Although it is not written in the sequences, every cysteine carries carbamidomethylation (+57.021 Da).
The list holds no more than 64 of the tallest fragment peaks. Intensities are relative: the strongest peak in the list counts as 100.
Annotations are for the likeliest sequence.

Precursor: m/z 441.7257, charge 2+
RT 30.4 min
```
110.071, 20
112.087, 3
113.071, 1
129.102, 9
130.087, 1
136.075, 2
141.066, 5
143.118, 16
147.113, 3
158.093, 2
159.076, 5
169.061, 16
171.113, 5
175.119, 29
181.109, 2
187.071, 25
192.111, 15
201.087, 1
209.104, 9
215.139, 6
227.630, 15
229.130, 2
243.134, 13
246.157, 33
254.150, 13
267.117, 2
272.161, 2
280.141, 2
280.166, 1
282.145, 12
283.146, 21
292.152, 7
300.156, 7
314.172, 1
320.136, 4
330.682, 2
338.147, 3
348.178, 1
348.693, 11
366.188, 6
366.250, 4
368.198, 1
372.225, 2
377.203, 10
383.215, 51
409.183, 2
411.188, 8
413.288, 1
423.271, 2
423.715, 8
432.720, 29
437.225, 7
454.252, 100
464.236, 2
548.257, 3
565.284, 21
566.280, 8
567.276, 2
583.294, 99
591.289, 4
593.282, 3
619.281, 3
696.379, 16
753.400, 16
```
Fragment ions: 175.119 = y1+ +R | 246.157 = y2+ +A | 383.215 = y3+ +H | 454.252 = y4+ +A | 227.630 = y4++ | 583.294 = y5+ +E | 292.152 = y5++ | 696.379 = y6+ +L | 348.693 = y6++ | 753.400 = y7+ +G | 377.203 = y7++ | 187.071 = b2+ +EG | 300.156 = b3+ +L | 158.093 = y1-NH3+ | 229.130 = y2-NH3+ | 366.188 = y3-NH3+ | 437.225 = y4-NH3+ | 565.284 = y5-H2O+ | 283.146 = y5-H2O++ | 368.198 = y7-H2O++ | 169.061 = b2-H2O+ | 282.145 = b3-H2O+ | 411.188 = b4-H2O+ | 619.281 = b6-H2O+ | 159.076 = a2+ | 272.161 = a3+ | 432.720 = precursor-H2O++ | 143.118 = internal-GL-CO | 171.113 = internal-GL | 181.109 = internal-AH-CO | 201.087 = internal-EA | 209.104 = internal-AH | 215.139 = internal-LE-CO | 243.134 = internal-LE | 280.141 = internal-AHA | 314.172 = internal-LEA | 320.136 = internal-EAH-H2O | 338.147 = internal-EAH | 409.183 = internal-EAHA | 110.071 = imm(H) | 112.087 = imm(R-NH3)
Match: EGLEAHAR [firm]
Calculated mass: 881.4355 Da
Precursor error: +1.5 ppm
Protein: Histidinol dehydrogenase (hisD, A0A857DL73)
Species: Dehalobacter restrictus
Neutral mass: 881.437 Da
Stretches of unproven order: none

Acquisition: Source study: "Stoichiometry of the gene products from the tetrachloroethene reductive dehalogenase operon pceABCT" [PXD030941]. The sample was taken from Dehalobacter restrictus. Digest: trypsin. The fragmentation method was HCD, and the measurements were made on Orbitrap Exploris 480.